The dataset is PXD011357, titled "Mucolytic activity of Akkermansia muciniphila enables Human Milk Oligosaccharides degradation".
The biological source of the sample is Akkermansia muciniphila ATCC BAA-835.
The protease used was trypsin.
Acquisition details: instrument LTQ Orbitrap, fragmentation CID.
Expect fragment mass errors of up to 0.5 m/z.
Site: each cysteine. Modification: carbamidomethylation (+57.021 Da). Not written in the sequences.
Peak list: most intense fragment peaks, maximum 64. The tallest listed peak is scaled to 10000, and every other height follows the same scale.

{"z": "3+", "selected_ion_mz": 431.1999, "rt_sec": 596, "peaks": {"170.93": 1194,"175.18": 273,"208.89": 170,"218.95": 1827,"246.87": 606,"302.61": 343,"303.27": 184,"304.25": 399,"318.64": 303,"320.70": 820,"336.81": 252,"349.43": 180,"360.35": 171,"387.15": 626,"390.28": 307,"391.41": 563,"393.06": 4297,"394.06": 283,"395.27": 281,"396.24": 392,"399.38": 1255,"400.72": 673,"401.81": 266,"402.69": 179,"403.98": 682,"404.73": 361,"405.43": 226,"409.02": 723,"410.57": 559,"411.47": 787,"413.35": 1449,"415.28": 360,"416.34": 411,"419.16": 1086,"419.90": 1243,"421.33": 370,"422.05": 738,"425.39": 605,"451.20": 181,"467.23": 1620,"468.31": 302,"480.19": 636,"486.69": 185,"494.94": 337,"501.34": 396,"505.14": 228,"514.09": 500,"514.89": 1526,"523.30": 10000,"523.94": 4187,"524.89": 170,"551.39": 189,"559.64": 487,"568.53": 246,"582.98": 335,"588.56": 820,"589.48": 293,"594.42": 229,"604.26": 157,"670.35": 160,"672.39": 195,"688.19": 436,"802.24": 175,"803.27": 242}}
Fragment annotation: 175.18 [y1 +R] | 304.25 [y2 +E] | 467.23 [y3 +Y] | 523.30 [y8++] | 588.56 [y9++ +M] | 393.06 [y9+++] | 413.35 [b7++] | 218.95 [a2] | 468.31 [y3 isotope]
Peptide matches:
#1 DMSRPTHYER: 99%
Modifications: none
Elemental formula: C53H82N18O18S
Share of listed intensity explained: 42%
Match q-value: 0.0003
Source protein: beta-galactosidase (Amuc_0824, B2UQC2)
Location: 545-554
Order taken from the database: S3-H7